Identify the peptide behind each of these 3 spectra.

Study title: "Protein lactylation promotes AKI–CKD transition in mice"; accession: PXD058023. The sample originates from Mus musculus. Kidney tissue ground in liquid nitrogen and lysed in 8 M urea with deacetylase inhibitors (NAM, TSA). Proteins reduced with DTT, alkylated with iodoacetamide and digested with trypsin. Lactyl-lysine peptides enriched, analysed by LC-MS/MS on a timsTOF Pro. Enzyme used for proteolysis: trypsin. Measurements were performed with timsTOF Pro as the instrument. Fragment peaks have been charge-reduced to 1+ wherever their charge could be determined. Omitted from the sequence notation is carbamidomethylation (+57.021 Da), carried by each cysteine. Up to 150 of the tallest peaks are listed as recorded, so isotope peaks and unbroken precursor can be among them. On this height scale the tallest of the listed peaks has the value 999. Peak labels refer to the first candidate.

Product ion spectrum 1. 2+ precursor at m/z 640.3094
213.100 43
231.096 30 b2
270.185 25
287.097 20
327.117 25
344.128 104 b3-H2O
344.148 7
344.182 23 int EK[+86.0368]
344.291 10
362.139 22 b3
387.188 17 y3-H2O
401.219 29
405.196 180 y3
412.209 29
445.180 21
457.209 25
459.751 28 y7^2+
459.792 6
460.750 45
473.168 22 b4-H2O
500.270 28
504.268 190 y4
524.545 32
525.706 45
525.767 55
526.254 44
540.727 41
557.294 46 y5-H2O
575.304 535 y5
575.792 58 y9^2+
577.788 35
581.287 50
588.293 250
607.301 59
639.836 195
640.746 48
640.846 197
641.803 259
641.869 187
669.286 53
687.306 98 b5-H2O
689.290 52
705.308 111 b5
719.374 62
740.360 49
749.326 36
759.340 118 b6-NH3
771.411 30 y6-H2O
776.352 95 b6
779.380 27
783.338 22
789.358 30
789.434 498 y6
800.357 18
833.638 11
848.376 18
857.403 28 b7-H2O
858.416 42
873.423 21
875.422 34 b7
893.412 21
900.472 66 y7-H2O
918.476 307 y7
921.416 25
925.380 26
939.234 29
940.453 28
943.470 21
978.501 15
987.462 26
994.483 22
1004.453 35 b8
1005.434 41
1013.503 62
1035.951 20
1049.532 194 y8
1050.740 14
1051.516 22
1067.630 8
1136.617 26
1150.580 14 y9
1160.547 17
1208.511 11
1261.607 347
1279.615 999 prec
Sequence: ETMEK[+86.0368]AVEEK
ID confidence: 0.90
Calculated mass: 1278.6013 Da | Observed mass: 1278.604 Da

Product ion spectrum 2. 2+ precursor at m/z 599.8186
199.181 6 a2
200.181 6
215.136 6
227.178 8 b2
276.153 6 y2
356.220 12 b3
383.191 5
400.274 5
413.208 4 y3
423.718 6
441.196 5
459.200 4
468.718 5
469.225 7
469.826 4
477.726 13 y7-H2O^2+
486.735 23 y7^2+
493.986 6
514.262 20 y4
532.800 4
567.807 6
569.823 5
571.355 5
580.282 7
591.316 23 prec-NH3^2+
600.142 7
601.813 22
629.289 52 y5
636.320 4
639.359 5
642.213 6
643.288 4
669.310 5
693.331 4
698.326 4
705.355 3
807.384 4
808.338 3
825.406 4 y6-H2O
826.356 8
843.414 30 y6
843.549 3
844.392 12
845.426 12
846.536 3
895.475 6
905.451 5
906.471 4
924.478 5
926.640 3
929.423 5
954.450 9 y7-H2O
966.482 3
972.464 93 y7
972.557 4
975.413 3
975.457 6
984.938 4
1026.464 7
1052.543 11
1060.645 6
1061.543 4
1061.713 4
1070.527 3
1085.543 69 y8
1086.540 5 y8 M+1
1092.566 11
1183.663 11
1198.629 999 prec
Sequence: LLEK[+86.0368]DTHEK
ID confidence: 0.90
Calculated mass: 1197.6241 Da | Observed mass: 1197.623 Da

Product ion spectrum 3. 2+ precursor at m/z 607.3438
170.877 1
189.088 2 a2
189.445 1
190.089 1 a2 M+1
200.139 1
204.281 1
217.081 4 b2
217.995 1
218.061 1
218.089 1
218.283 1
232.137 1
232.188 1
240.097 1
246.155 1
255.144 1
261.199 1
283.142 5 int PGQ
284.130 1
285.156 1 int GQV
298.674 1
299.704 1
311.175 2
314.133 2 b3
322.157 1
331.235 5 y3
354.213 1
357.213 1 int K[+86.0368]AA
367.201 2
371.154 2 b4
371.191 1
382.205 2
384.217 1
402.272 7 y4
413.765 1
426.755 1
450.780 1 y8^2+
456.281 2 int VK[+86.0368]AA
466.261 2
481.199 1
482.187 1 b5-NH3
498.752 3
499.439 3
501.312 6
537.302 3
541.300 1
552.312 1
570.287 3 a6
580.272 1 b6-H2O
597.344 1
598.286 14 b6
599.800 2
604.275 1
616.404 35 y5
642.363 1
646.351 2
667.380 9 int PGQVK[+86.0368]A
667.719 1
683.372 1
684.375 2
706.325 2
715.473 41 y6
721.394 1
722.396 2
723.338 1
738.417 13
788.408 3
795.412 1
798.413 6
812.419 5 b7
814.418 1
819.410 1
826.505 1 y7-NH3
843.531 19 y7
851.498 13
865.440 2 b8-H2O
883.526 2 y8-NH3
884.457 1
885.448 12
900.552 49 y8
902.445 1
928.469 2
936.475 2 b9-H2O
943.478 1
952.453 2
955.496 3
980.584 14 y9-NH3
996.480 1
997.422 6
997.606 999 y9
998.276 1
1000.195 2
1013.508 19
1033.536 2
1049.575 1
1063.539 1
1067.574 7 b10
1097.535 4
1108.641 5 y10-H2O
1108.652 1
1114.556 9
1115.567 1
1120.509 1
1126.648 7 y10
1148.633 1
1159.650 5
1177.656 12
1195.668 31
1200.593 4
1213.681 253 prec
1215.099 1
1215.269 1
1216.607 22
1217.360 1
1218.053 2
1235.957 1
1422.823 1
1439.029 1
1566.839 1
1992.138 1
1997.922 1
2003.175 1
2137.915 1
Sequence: SEPGQVK[+86.0368]AAIK
ID confidence: 0.85
Other candidates: SEPGQVKAAIK[+86.0368] (prob. 0.05)
Calculated mass: 1212.6714 Da | Observed mass: 1212.673 Da